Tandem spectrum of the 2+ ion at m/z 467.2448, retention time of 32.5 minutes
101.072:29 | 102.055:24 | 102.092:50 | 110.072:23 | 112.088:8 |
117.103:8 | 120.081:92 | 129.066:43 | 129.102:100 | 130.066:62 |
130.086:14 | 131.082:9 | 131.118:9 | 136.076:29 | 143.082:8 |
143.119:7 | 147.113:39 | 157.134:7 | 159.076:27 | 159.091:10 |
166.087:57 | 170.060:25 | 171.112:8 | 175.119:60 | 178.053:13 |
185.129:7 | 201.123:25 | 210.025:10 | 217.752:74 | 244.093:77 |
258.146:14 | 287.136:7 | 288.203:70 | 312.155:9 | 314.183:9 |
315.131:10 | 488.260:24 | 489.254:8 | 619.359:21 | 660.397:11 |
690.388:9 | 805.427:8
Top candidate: AGDALW(+31.99)LR - good, 90%
Modifications: dioxidation on W6
Molecular formula: C41H64N12O13
Calculated monoisotopic mass: 932.4716 Da
Mass error: +3.7 ppm
Cleavages seen: 5 of 7
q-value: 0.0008
Peak assignments: y1 175.119; y2 288.203; y4 619.359; y5 690.388; y6 805.427; b2 129.066; b3 244.093; b4 315.131; y3-H2O 488.260; y3-NH3 489.254; a2 101.072; a4 287.136; Imm-R-NH3 112.088; Imm-W 159.091

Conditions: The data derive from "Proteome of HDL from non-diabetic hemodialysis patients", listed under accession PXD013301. Sampled organism(s): Homo sapiens. The sample: material: HDL from plasma; clinical group: healthy control (potential kidney donor). The protease here was trypsin. Acquisition was done on Q Exactive.